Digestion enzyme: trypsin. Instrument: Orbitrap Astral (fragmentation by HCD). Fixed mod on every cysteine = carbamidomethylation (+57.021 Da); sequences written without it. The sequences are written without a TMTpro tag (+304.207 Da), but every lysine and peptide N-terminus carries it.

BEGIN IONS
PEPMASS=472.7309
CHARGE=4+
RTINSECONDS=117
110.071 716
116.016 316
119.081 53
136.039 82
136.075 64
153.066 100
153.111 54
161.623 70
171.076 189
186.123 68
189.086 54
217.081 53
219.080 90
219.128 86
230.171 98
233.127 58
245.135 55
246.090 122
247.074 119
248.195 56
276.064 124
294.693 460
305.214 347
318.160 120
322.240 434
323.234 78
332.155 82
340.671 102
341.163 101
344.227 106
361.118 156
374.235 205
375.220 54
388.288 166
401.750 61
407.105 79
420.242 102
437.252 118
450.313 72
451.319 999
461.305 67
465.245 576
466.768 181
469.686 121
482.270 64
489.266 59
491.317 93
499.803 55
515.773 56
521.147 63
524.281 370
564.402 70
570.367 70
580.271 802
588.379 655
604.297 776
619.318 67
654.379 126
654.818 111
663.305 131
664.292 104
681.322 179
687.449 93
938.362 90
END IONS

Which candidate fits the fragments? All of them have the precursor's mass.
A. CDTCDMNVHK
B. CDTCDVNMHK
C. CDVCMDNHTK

A: CDTCDMNVHK.

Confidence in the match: almost certain, 99%
Peak identities: 110.071 is immonium H, 189.086 is int DT-CO, 217.081 is int DT, 219.080 is int DM-CO, 246.090 is int MN, 247.074 is int DM, 276.064 is int CD, 294.693 is y2 2+, 305.214 is tag ion, 344.227 is y3 2+, 361.118 is int DMN, 407.105 is int CDM, 437.252 is a1, 451.319 is y1, 465.245 is b1, 466.768 is y5 2+, 515.773 is y6-NH3 2+, 521.147 is int CDMN, 524.281 is y6 2+, 570.367 is y2-H2O, 580.271 is b2, 588.379 is y2, 604.297 is y7 2+, 654.818 is y8 2+, 663.305 is b3-H2O, 681.322 is b3, 687.449 is y3, 938.362 is b5-H2O